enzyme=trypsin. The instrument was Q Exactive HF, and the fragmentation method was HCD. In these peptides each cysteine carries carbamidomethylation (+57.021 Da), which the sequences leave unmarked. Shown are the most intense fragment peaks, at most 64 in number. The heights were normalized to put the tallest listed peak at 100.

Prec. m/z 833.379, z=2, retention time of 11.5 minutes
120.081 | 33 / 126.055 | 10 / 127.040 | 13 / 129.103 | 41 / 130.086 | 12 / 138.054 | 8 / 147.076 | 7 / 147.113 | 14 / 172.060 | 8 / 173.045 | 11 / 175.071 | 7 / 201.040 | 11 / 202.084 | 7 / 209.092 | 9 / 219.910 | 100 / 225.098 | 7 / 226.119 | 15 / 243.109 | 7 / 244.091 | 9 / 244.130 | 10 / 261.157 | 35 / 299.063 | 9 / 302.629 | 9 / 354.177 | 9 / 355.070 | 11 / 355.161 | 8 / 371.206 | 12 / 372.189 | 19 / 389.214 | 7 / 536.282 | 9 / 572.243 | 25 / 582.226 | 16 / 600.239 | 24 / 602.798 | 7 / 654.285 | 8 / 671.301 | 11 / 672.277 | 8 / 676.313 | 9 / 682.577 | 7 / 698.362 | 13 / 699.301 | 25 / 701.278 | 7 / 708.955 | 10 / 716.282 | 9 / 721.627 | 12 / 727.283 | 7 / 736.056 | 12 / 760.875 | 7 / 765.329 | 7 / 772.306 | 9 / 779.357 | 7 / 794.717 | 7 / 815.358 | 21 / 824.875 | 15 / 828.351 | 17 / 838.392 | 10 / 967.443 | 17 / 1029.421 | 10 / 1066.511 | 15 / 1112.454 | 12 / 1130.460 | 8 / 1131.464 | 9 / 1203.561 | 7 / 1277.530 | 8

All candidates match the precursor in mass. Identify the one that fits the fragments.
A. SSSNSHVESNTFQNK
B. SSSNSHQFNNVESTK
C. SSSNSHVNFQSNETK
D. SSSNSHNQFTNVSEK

Answer A: SSSNSHVESNTFQNK. The counts of b and y ions that match are 15 for A, 5 for B, 7 for C and 5 for D.

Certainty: high, 99%
Interpreted peaks: 120.081 [imm. F] | 129.103 [y1-H2O] | 130.086 [y1-NH3] | 147.076 [a2] | 147.113 [y1] | 175.071 [b2] | 202.084 [int(SN)] | 225.098 [int(SH)] | 243.109 [int(QN)] | 244.091 [b3-H2O] | 244.130 [y2-NH3] | 261.157 [y2] | 371.206 [y3-H2O] | 372.189 [y3-NH3] | 389.214 [y3] | 536.282 [y4] | 572.243 [a6] | 582.226 [b6-H2O] | 600.239 [b6] | 699.301 [b7] | 824.875 [p-NH3^2] | 828.351 [b8] | 838.392 [y7] | 967.443 [y8] | 1029.421 [b10] | 1066.511 [y9] | 1112.454 [b11-H2O] | 1130.460 [b11] | 1131.464 [b11 13C] | 1203.561 [y10] | 1277.530 [b12]